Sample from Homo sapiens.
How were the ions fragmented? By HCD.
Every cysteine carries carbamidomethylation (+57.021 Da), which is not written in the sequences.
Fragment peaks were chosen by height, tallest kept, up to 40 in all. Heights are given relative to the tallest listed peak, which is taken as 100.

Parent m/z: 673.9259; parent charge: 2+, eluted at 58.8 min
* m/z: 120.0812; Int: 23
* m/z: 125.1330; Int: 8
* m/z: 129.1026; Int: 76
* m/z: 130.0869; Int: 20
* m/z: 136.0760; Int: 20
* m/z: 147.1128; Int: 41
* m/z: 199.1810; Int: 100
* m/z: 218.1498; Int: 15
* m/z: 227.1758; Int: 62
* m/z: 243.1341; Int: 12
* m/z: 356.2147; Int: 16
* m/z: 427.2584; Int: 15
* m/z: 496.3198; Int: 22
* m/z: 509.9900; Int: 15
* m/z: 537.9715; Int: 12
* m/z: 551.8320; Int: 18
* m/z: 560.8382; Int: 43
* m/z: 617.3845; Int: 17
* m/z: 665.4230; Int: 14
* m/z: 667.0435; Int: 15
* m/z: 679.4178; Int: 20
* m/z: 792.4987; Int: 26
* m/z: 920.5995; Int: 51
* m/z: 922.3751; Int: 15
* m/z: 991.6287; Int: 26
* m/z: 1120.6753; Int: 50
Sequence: LLEAKLKSVFAK
Match probability: 99%
Next best: none found
Elemental formula: C64H111N15O16 | Intensity explained: 89% | Bond coverage: 8 of 11 | Taxon: Homo sapiens | Neutral mass: 1345.837 Da
Identified fragments: 147.1128 y1 +K | 218.1498 y2 +A | 679.4178 y6 | 792.4987 y7 +L | 920.5995 y8 +K | 991.6287 y9 +A | 496.3198 y9^2 | 1120.6753 y10 +E | 560.8382 y10^2 | 617.3845 y11^2 +L | 227.1758 b2 +LL | 356.2147 b3 +E | 427.2584 b4 +A | 129.1026 y1-18 | 130.0869 y1-17 | 551.8320 y10-18^2 | 199.1810 a2 | 665.4230 prec-17^2 | 243.1341 internal LE | 120.0812 immonium F